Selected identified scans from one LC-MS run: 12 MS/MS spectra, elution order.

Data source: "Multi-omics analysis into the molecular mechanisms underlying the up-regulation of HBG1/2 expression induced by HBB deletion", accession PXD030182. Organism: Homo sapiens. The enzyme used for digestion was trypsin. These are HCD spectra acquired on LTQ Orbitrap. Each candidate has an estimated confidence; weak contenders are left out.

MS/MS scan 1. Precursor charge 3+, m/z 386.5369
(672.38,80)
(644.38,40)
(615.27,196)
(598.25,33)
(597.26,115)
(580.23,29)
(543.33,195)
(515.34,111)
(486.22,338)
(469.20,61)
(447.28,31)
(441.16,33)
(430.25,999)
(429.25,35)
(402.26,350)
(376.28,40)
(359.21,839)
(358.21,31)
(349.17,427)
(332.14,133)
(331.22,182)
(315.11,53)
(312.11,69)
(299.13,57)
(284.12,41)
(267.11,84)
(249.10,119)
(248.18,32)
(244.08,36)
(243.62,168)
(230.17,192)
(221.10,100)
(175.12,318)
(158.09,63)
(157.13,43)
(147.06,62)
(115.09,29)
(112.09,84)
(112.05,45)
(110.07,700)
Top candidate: [+229.1629]-EAIEHC[+71.0371]R, high, 90%
Precursor neutral mass: 1156.589 Da
Annotated peaks: 110.07 -> H immonium; 112.09 -> R-17 immonium; 158.09 -> y1-17; 175.12 -> y1; 230.17 -> intact tag; 243.62 -> y3^2; 249.10 -> internal-EH-18; 267.11 -> internal-EH; 284.12 -> internal-HC[+71.0371]-28; 299.13 -> y4-18^2; 312.11 -> internal-HC[+71.0371]; 331.22 -> a1; 332.14 -> y2-17; 349.17 -> y2; 359.21 -> b1; 402.26 -> a2; 430.25 -> b2; 441.16 -> internal-EHC[+71.0371]; 469.20 -> y3-17; 486.22 -> y3; 515.34 -> a3; 543.33 -> b3; 597.26 -> y4-18; 615.27 -> y4; 644.38 -> a4; 672.38 -> b4

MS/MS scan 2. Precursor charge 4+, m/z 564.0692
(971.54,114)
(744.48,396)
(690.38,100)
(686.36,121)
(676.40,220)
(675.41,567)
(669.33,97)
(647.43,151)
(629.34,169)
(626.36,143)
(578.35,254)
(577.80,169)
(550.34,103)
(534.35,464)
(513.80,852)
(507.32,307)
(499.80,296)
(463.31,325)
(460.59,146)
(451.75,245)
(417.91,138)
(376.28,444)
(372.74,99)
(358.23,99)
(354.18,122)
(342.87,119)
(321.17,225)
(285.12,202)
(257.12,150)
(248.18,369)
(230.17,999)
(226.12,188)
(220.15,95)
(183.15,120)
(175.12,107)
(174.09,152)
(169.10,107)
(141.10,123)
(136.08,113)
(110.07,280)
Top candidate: [+229.1629]-QC[+71.0371]HK[+229.1629]PQQQAPAMK[+229.1629], high, 90%
Protein's organism: Homo sapiens; Precursor neutral mass: 2252.248 Da
Annotated peaks: 110.07 -> H immonium; 230.17 -> intact tag; 342.87 -> b4^3; 354.18 -> internal-PQQ; 358.23 -> b1; 376.28 -> y1; 417.91 -> b6^3; 460.59 -> b7^3; 507.32 -> y2; 513.80 -> b4^2; 578.35 -> y3; 626.36 -> b6^2; 669.33 -> b3; 675.41 -> y4; 690.38 -> b7^2

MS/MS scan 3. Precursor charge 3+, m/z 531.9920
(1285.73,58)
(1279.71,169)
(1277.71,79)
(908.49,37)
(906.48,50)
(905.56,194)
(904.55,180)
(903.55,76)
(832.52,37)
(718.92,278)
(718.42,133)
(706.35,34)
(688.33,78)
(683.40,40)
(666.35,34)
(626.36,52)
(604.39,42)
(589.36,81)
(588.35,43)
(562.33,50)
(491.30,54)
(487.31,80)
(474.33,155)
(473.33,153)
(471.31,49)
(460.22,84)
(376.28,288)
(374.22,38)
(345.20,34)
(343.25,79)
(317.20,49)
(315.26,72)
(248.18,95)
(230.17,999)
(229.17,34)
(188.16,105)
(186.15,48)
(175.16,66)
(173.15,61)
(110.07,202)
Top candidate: [+229.1629]-LQSEC[+71.0371]K[+229.1629]K[+229.1629], high, 90%
Protein's organism: Homo sapiens; Precursor neutral mass: 1592.954 Da
Annotated peaks: 230.17 -> intact tag; 315.26 -> a1; 343.25 -> b1; 376.28 -> y1; 471.31 -> b2; 562.33 -> y5^2; 626.36 -> y6^2

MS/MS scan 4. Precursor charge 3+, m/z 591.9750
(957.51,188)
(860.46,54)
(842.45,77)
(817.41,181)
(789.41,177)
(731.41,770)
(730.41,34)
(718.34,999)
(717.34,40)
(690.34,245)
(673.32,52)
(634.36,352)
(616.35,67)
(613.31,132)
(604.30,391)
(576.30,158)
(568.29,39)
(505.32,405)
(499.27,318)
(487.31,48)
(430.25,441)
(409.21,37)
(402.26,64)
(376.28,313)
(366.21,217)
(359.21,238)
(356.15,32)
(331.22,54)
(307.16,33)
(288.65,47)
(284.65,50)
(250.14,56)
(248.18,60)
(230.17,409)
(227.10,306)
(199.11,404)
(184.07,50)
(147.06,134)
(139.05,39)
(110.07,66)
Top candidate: [+229.1629]-EAC[+71.0371]NVPEPEEK[+229.1629], high, 90%
Protein's organism: Homo sapiens; Precursor neutral mass: 1772.903 Da
Annotated peaks: 199.11 -> internal-PE-28; 227.10 -> internal-PE; 230.17 -> intact tag; 331.22 -> a1; 356.15 -> internal-EPE; 359.21 -> b1; 366.21 -> y4^2; 376.28 -> y1; 402.26 -> a2; 430.25 -> b2; 487.31 -> y2-18; 505.32 -> y2; 576.30 -> a3; 604.30 -> b3; 616.35 -> y3-18; 634.36 -> y3; 690.34 -> a4; 718.34 -> b4; 731.41 -> y4; 789.41 -> a5; 817.41 -> b5; 842.45 -> y5-18; 860.46 -> y5; 957.51 -> y6

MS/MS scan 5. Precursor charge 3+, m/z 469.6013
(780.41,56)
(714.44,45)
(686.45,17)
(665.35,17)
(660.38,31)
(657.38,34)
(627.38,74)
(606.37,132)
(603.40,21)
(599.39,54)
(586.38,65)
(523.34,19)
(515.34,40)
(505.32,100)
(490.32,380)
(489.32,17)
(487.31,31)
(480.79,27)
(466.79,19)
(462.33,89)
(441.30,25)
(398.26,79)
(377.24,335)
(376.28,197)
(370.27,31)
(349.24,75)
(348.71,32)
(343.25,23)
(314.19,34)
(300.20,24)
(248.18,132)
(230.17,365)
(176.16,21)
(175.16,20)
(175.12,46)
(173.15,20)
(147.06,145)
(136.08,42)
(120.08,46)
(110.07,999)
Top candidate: [+229.1629]-FLHC[+71.0371]TEK[+229.1629], high, 90%
Protein's organism: Homo sapiens; Precursor neutral mass: 1405.782 Da
Annotated peaks: 110.07 -> H immonium; 120.08 -> F immonium; 230.17 -> intact tag; 314.19 -> b3^2; 349.24 -> a1; 376.28 -> y1; 377.24 -> b1; 462.33 -> a2; 487.31 -> y2-18; 490.32 -> b2; 505.32 -> y2; 599.39 -> a3; 606.37 -> y3; 627.38 -> b3; 780.41 -> y4

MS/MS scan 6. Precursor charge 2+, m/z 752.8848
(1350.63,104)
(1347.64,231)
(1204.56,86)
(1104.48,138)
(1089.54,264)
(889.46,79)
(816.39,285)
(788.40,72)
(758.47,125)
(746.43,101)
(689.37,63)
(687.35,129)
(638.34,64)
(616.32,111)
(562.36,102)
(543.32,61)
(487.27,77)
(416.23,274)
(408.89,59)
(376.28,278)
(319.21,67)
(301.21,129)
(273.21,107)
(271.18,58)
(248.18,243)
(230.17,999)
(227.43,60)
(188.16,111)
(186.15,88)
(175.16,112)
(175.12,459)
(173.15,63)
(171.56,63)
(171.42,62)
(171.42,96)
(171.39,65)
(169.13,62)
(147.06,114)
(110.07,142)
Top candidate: [+229.1629]-ADAEAEC[+71.0371]NILR, high, 90%
Protein's organism: Homo sapiens; Precursor neutral mass: 1503.755 Da
Annotated peaks: 175.12 -> y1; 230.17 -> intact tag; 271.18 -> y2-17; 273.21 -> a1; 301.21 -> b1; 416.23 -> b2; 487.27 -> b3; 616.32 -> b4; 687.35 -> b5; 689.37 -> y5; 788.40 -> a6; 816.39 -> b6; 889.46 -> y7; 1089.54 -> y9; 1104.48 -> b8; 1204.56 -> y10

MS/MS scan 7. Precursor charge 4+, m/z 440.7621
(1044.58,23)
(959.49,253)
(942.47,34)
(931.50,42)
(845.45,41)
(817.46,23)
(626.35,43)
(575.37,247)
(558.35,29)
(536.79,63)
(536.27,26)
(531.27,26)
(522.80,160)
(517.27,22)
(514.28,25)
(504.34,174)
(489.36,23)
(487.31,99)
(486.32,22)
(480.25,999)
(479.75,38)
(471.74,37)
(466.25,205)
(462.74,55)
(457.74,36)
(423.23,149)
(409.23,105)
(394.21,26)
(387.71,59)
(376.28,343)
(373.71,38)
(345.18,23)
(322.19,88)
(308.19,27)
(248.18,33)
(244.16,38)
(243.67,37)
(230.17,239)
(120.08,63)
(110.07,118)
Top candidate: (+229.16)-RQEMANILAQK(+229.16), very high, 99%
Calculated mass: 1759.0180 Da; Protein's organism: Homo sapiens; Precursor neutral mass: 1759.019 Da
Annotated peaks: 230.17 -> intact tag; 244.16 -> y2-17^2; 322.19 -> b3^2; 376.28 -> y1; 387.71 -> b4^2; 423.23 -> b5^2; 471.74 -> b6-17^2; 480.25 -> b6^2; 486.32 -> y2-18; 487.31 -> y2-17; 504.34 -> y2; 536.79 -> b7^2; 558.35 -> y3-17; 575.37 -> y3; 626.35 -> b3-17; 817.46 -> a5; 845.45 -> b5; 931.50 -> a6; 942.47 -> b6-17; 959.49 -> b6

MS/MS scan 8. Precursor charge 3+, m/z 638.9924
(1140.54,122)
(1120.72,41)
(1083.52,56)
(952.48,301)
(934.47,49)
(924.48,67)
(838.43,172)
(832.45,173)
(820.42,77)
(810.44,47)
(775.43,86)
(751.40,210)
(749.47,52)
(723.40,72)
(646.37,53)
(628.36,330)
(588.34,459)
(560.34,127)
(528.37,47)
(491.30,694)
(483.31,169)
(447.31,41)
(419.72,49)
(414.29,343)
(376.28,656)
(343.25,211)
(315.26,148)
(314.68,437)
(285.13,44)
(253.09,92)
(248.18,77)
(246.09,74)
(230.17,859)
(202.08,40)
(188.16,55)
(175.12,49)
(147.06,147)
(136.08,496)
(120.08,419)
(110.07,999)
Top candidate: [+229.1629]-IAC[+71.0371]YSNMGFHDK[+229.1629], high, 90%
Protein's organism: Homo sapiens; Precursor neutral mass: 1913.955 Da
Annotated peaks: 110.07 -> H immonium; 120.08 -> F immonium; 136.08 -> Y immonium; 202.08 -> internal-SN; 230.17 -> intact tag; 246.09 -> internal-AC[+71.0371]; 253.09 -> internal-HD; 285.13 -> internal-FH; 314.68 -> y3^2; 315.26 -> a1; 343.25 -> b1; 376.28 -> y1; 414.29 -> b2; 491.30 -> y2; 560.34 -> a3; 588.34 -> b3; 628.36 -> y3; 723.40 -> a4; 751.40 -> b4; 775.43 -> y4; 810.44 -> a5; 820.42 -> b5-18; 832.45 -> y5; 838.43 -> b5; 924.48 -> a6; 934.47 -> b6-18; 952.48 -> b6; 1083.52 -> b7; 1140.54 -> b8

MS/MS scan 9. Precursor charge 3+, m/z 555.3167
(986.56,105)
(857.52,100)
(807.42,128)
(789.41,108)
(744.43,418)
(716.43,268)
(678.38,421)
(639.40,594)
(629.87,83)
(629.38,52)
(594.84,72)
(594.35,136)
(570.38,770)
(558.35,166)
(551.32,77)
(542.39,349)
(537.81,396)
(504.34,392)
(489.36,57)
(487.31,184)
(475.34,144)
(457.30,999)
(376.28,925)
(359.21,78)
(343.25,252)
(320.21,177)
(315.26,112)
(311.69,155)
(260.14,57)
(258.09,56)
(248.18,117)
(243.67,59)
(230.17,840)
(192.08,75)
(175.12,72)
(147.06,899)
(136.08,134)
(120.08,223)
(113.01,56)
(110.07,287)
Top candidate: [+229.1629]-INLC[+71.0371]LEC[+71.0371]QK[+229.1629], high, 90%
Protein's organism: Homo sapiens; Precursor neutral mass: 1662.928 Da
Annotated peaks: 230.17 -> intact tag; 315.26 -> a1; 343.25 -> b1; 376.28 -> y1; 457.30 -> b2; 487.31 -> y2-17; 504.34 -> y2; 542.39 -> a3; 570.38 -> b3; 678.38 -> y3; 716.43 -> a4; 744.43 -> b4; 789.41 -> y4-18; 807.42 -> y4; 857.52 -> b5; 986.56 -> b6

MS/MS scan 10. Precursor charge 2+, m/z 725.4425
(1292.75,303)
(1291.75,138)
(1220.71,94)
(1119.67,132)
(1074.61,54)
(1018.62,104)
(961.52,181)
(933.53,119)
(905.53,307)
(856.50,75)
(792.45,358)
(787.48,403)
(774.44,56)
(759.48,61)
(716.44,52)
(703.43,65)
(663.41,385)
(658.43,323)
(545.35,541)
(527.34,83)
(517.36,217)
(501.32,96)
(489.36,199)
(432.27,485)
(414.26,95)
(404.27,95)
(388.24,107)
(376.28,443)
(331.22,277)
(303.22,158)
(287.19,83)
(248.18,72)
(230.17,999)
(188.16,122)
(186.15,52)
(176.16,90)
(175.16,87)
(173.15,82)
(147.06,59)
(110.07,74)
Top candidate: [+229.1629]-TTIIEC[+71.0371]LK[+229.1629], high, 90%
Protein's organism: Homo sapiens; Precursor neutral mass: 1448.870 Da
Annotated peaks: 230.17 -> intact tag; 303.22 -> a1; 331.22 -> b1; 376.28 -> y1; 404.27 -> a2; 414.26 -> b2-18; 432.27 -> b2; 489.36 -> y2; 517.36 -> a3; 527.34 -> b3-18; 545.35 -> b3; 658.43 -> b4; 663.41 -> y3; 716.44 -> precursor-18^2; 759.48 -> a5; 774.44 -> y4-18; 787.48 -> b5; 792.45 -> y4; 905.53 -> y5; 933.53 -> a6; 961.52 -> b6; 1018.62 -> y6; 1074.61 -> b7; 1119.67 -> y7

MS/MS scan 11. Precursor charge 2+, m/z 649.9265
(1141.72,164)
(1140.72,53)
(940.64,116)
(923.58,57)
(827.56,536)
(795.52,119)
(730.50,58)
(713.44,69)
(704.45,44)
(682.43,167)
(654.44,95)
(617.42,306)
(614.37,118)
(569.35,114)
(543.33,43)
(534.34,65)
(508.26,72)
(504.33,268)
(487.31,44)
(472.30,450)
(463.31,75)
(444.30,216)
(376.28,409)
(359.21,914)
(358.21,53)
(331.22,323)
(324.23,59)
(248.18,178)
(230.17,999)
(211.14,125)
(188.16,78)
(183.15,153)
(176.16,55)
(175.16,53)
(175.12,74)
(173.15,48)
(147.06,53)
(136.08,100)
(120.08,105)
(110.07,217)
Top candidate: (+229.16)-ELPILQK(+229.16), very high, 99%
Calculated mass: 1297.8375 Da; Protein's organism: Homo sapiens; Precursor neutral mass: 1297.838 Da
Annotated peaks: 183.15 -> internal-LP-28; 211.14 -> internal-LP; 230.17 -> intact tag; 324.23 -> internal-LPI; 331.22 -> a1; 359.21 -> b1; 376.28 -> y1; 444.30 -> a2; 472.30 -> b2; 487.31 -> y2-17; 504.33 -> y2; 569.35 -> b3; 617.42 -> y3; 654.44 -> a4; 682.43 -> b4; 730.50 -> y4; 795.52 -> b5; 827.56 -> y5; 923.58 -> b6; 940.64 -> y6

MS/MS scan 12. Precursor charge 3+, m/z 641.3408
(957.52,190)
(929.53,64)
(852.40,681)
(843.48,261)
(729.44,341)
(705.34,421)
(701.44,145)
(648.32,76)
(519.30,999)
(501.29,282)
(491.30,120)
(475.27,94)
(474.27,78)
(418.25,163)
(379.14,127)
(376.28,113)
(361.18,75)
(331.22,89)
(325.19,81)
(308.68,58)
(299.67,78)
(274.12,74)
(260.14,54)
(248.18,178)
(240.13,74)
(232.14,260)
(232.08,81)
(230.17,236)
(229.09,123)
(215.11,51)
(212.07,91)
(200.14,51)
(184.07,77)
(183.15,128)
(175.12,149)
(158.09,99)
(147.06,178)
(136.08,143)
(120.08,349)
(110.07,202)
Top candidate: [+229.1629]-TSTPINNIFGC[+71.0371]IEGR, high, 90%
Protein's organism: Homo sapiens; Precursor neutral mass: 1921.001 Da
Annotated peaks: 120.08 -> F immonium; 158.09 -> y1-17; 175.12 -> y1; 215.11 -> y2-17; 229.09 -> internal-NN; 230.17 -> intact tag; 232.08 -> internal-GC[+71.0371]; 232.14 -> y2; 325.19 -> internal-PIN; 331.22 -> b1; 361.18 -> y3; 379.14 -> internal-FGC[+71.0371]; 418.25 -> b2; 474.27 -> y4; 491.30 -> a3; 501.29 -> b3-18; 519.30 -> b3; 648.32 -> y5; 701.44 -> a5; 705.34 -> y6; 729.44 -> b5; 843.48 -> b6; 852.40 -> y7; 929.53 -> a7; 957.52 -> b7